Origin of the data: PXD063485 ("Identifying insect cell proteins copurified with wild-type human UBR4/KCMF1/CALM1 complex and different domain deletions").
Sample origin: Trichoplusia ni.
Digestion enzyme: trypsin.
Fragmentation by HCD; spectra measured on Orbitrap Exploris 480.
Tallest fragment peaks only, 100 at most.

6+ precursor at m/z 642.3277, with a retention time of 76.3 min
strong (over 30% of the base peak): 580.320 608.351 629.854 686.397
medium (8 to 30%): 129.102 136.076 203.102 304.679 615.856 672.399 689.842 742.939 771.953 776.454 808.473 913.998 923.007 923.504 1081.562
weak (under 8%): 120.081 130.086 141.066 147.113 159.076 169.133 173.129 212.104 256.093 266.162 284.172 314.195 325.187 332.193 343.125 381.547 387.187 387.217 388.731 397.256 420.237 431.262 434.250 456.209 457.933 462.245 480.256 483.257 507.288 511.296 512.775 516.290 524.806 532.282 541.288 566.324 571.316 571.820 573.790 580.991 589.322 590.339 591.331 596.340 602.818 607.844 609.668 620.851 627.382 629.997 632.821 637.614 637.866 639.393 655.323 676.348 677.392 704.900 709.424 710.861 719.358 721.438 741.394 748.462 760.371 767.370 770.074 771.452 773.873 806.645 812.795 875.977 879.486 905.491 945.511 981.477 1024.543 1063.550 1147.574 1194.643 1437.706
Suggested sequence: APAH[Carbamidomethyl]LHRFYNNYSSFVHGGLDAPNRETLPVVGQK (15%); else APAHLH[Carbamidomethyl]RFYNNYSSFVHGGLDAPNRETLPVVGQK (15%); else [Carbamidomethyl]-APAHLHRFYNNYSSFVHGGLDAPNRETLPVVGQK (5%)
Observed mass: 3847.923 Da
Ions assigned, assuming the first: 136.08 (imm. Y); 689.84 (b11(2+)); 129.10 (y1-18); 431.26 (y4); 332.19 (y3); 147.11 (y1); 620.85 (y11(2+)); 875.98 (y17(2+)); 120.08 (imm. F); 130.09 (y1-17); 314.20 (y6(2+)); 627.38 (y6); 770.07 (y22(3+)); 704.90 (y13(2+)); 632.82 (b10(2+)); 981.48 (b16(2+))